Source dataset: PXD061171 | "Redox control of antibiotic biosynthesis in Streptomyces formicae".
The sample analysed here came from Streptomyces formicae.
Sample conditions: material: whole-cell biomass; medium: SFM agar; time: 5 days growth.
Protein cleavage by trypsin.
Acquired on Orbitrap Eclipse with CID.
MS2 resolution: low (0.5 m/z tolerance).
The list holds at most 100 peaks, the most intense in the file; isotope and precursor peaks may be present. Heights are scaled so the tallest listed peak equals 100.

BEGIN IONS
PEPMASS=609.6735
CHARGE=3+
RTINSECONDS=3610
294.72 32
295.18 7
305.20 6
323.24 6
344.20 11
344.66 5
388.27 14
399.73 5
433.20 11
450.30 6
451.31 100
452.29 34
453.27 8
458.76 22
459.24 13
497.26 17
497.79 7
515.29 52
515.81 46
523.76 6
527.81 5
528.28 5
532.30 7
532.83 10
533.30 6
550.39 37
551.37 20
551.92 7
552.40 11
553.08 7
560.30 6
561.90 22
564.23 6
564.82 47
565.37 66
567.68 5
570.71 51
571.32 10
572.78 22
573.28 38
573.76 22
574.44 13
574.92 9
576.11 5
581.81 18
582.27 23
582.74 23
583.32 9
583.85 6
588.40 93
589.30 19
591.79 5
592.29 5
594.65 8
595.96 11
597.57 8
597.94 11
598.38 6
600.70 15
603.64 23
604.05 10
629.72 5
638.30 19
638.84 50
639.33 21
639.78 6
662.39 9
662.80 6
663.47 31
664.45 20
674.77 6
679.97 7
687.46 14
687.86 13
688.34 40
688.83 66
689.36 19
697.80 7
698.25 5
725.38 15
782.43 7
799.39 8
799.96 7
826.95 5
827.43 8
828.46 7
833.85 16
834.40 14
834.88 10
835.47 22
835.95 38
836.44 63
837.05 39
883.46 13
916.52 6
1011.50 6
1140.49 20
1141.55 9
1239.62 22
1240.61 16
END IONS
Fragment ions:
y(2)++ 294.72
y(3)++ 344.20
y(1) 451.31
b(6)-H2O++ 497.26
y(7)++ 551.92
b(7)-H2O++ 561.90
b(2) 565.37
b(7)++ 570.71
y(2) 588.40
y(2) isotope 589.30
prec-H2O+++ 603.64
y(3) 687.46
y(9)++ 688.34
b(3) 725.38
b(4) 782.43
b(5) 883.46
b(6) 1011.50
b(7) 1140.49
b(7) isotope 1141.55
b(8) 1239.62
b(8) isotope 1240.61
Putative IDs:
1. (+304.21)-FIC(+57.02)GTQEVHK(+304.21), confident
Modified residues: a TMTpro tag on the N-terminus, carbamidomethylation on C3 and a TMTpro tag on K10
Calculated monoisotopic mass: 1826.0006 Da
Bond coverage: 9 of 9
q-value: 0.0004
Protein match: 2-amino-3-ketobutyrate coenzyme A ligase (kbl, A0A291QKF1)
Residues whose order the peaks leave open: none